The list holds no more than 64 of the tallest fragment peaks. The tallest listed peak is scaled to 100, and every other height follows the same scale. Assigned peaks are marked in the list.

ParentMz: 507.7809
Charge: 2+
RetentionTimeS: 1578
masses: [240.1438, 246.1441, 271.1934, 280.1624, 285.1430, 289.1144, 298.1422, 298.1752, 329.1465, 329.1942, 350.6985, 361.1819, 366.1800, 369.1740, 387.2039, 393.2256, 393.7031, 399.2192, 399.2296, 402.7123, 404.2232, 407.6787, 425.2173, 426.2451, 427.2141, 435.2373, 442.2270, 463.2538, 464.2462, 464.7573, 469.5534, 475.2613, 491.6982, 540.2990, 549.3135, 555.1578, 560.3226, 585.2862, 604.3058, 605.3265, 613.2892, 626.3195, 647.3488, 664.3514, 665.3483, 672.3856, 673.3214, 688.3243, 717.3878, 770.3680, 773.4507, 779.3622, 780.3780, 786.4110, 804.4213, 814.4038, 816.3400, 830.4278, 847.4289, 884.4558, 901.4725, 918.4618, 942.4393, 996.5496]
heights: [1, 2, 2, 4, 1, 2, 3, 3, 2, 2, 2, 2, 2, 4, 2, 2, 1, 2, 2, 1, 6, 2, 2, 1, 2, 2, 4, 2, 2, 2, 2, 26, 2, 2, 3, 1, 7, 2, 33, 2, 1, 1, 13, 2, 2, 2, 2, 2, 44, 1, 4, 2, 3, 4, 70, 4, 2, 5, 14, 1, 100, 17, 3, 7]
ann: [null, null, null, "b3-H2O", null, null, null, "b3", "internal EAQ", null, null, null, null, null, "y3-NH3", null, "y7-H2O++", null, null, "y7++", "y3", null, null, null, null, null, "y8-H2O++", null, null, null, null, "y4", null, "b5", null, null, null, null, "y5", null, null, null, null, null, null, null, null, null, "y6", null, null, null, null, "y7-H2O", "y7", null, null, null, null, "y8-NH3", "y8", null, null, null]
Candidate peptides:
1. LPSLEAQTR (prob. 0.99)
Modifications: none | Precursor error: -3.3 ppm | Cleavages seen: 6 of 8 | Observed mass: 1013.547 Da | Order taken from the database: Q7-R9

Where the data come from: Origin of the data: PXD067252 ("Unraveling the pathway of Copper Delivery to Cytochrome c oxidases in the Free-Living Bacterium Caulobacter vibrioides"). Organism of origin: Caulobacter vibrioides NA1000. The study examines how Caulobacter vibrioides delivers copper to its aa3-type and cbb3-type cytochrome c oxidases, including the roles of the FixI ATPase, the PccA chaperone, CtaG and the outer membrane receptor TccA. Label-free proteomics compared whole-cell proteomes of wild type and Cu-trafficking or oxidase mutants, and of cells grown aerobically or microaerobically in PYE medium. Recorded for this sample: strain: NA1000; material: whole cells. The peptides come from proteins digested with trypsin. Spectra were acquired on timsTOF Pro.